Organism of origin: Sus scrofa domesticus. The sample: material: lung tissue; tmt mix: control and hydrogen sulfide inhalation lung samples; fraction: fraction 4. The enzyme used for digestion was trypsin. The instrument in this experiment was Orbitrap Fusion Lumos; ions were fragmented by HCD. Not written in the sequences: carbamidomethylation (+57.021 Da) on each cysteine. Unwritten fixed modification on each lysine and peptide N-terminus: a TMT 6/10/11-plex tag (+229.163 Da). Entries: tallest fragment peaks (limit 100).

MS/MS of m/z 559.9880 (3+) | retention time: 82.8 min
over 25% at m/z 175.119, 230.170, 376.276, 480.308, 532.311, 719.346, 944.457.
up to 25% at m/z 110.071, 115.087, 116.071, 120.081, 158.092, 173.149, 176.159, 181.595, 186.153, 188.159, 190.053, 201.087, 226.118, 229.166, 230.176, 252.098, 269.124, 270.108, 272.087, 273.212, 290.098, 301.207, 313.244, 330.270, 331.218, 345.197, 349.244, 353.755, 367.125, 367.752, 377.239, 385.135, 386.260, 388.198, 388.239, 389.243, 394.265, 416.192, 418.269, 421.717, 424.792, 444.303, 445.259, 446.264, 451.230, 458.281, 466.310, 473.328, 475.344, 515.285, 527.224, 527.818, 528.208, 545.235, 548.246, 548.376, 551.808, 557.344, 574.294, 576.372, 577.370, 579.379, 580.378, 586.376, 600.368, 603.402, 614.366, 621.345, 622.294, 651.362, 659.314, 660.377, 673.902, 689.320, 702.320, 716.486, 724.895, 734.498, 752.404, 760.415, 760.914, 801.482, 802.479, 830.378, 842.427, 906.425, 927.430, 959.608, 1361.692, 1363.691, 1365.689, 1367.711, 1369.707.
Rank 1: FKPQPGNFER
Assignment confidence: confident, 99%
Formula: C72[13C]8H122N18[15N]2O19 | Error: +1.0 ppm | Intensity explained: 43% | Cleavages seen: 7 of 9 | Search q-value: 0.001 | Residues whose order the peaks leave open: P3-Q4, F8-E9
Peaks accounted for: 230.170: tag ion | 944.457: y8+ | 719.346: y6+ | 175.119: y1+ | 480.308: b4++ | 614.366: b7++ | 367.752: b2++ | 377.239: b1+ | 269.124: int(PGN) | 557.344: b6++ | 702.320: y6-NH3+ | 349.244: a1+ | 120.081: F immonium | 226.118: y3++ | 158.092: y1-NH3+ | 651.362: y9++ | 622.294: y5+ | 416.192: int(PGNF) | 734.498: b2+ | 548.246: y4-NH3+ | 545.235: int(PGNFE) | 830.378: y7-NH3+ | 927.430: y8-NH3+ | 716.486: b2-H2O+ | 451.230: y3+ | 959.608: b4+